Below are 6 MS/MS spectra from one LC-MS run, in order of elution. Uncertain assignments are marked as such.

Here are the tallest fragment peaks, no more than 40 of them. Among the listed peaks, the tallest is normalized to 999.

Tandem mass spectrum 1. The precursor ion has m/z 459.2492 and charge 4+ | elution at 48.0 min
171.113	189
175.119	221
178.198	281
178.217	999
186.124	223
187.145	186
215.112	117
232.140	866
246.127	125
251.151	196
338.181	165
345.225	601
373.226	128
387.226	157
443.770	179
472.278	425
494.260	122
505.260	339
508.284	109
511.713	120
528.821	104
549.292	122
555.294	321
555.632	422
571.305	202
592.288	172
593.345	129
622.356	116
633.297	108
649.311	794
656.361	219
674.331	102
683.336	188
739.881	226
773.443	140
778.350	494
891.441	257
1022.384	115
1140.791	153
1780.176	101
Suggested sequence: GLGKLHSLHLEGSC(+57.02)LGR - 0.99
Modified residues: carbamidomethylation on C14 | Monoisotopic mass: 1832.9679 Da | Error: -0.1 ppm | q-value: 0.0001
Assignments:
175.12,y1
232.14,y2
345.23,y3
505.26,y4
592.29,y5
649.31,y6
778.35,y7
891.44,y8
683.34,y12^2
739.88,y13^2
555.29,y15^3
171.11,b2
472.28,b9^2
528.82,b10^2
593.35,b11^2
215.11,y2-NH3
674.33,y12-H2O^2
656.36,b13-H2O^2
186.12,GK internal
251.15,LH internal
338.18,LHS internal
555.63,y15^3 iso1

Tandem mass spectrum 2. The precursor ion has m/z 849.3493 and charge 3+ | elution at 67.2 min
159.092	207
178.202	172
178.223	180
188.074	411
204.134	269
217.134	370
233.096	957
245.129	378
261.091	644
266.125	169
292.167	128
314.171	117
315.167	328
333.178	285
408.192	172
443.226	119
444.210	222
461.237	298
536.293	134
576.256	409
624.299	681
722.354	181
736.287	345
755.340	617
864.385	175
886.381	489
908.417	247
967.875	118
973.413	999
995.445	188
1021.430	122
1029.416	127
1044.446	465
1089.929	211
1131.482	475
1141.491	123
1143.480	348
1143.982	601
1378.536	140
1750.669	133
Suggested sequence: MEPFYKADGESC(+57.02)SASMMYQEGK - 0.99
Modified residues: carbamidomethylation on C12 | Monoisotopic mass: 2545.0270 Da | Error: -0.4 ppm | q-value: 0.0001
Assignments:
204.13,y2
333.18,y3
461.24,y4
624.30,y5
755.34,y6
886.38,y7
973.41,y8
1044.45,y9
1131.48,y10
1378.54,y12
1750.67,y16
1143.48,y20^2
261.09,b2
315.17,y3-H2O
443.23,y4-H2O
444.21,y4-NH3
233.10,a2
217.13,PF-CO internal
245.13,PF internal
292.17,YK internal
408.19,PFY internal
722.35,PFYKAD internal
1143.98,y20^2 iso1
Apparently also in the isolation window: HQSAC(+57.02)KDSDWPFC(+57.02)SDEDWNYKC(+57.02)PSGC(+57.02)R, charge 4, m/z 848.84; its peaks: b2 266.13, y5 576.26, y6 736.29, y7 864.39, y9 1141.49

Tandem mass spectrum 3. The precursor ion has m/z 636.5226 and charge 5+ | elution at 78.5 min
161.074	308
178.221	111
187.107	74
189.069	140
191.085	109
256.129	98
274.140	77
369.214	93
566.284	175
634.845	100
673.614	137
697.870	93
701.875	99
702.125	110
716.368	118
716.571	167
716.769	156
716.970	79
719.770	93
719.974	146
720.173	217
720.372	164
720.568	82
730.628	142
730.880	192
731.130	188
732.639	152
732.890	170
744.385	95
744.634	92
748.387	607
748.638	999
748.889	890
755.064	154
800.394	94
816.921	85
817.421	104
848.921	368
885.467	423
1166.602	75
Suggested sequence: GMADQDGLKPIIDKPSEDSPPLEM(+15.99)LGPRR - 0.60
Assignments:
634.85,y11^2
800.39,y14^2
848.92,y15^2
566.28,y15^3
755.06,y20^3
189.07,b2
816.92,y15-CH4SO^2
161.07,a2
817.42,y15-CH4SO^2 iso1

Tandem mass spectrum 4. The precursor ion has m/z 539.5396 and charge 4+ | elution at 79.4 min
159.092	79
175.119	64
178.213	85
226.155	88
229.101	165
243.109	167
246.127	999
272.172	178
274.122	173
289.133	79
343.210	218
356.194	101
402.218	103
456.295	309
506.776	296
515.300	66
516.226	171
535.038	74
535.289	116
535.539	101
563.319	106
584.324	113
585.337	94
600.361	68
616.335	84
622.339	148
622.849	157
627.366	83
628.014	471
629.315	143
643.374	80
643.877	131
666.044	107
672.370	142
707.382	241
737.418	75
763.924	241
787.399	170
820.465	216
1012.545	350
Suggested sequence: TKDLGNLQAASWRLQNPSR - 0.60
Assignments:
175.12,y1
707.38,y12^2
763.92,y13^2
629.32,b6
1012.55,b10
506.78,b10^2
535.04,prec-H2O^4
535.29,prec-NH3^4
356.19,NLQ internal
159.09,immonium W
535.54,prec-NH3^4 iso1

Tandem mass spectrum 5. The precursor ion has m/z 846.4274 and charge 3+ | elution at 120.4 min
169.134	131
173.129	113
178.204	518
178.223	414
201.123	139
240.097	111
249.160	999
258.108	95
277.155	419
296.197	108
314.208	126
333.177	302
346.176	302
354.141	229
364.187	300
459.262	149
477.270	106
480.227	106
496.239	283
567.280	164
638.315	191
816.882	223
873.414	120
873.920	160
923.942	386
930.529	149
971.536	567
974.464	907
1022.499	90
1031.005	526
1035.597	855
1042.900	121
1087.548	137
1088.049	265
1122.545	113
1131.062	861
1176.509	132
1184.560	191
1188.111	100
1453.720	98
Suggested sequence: YLSLLTTLSNRVC(+57.02)SQYAAYGEK - 0.99
Modified residues: carbamidomethylation on C13 | Monoisotopic mass: 2536.2632 Da | Error: -1.1 ppm | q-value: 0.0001
Assignments:
333.18,y3
496.24,y4
567.28,y5
638.32,y6
1176.51,y10
816.88,y14^2
873.41,y15^2
923.94,y16^2
974.46,y17^2
1031.01,y18^2
1087.55,y19^2
1131.06,y20^2
277.16,b2
364.19,b3
477.27,b4
1022.50,y18-NH3^2
346.18,b3-H2O
459.26,b4-H2O
249.16,a2
173.13,LS-CO internal
201.12,LS internal
296.20,LSL-H2O internal
314.21,LSL internal
873.92,y15^2 iso1
1088.05,y19^2 iso1

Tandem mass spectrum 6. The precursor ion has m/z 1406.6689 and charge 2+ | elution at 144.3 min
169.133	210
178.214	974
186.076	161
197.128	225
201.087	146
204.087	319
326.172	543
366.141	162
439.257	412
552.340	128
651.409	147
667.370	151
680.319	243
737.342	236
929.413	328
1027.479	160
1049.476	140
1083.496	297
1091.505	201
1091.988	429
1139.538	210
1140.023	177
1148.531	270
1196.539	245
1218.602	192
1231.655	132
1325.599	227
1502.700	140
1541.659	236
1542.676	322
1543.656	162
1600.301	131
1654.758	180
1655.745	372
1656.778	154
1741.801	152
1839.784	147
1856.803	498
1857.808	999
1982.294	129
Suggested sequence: YRSSWGPNTFESELSDPVELLVAES - 0.90
Modified residues: none | Monoisotopic mass: 2811.3239 Da | Error: -0.2 ppm | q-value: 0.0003
Assignments:
680.32,b5
737.34,b6
1049.48,b9
1196.54,b10
1325.60,b11
1541.66,b13
1654.76,b14
1741.80,b15
1856.80,b16
1091.51,b19^2
1839.78,b16-NH3
1139.54,b20-NH3^2
326.17,PVE internal
439.26,PVEL internal
552.34,PVELL internal
651.41,PVELLV internal
1857.81,b16 iso1

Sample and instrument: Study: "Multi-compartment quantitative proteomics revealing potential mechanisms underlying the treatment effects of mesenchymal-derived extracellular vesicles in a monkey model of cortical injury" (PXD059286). The sample was taken from Macaca mulatta. Digest: trypsin. How were the spectra acquired? On Orbitrap Fusion Lumos, using HCD.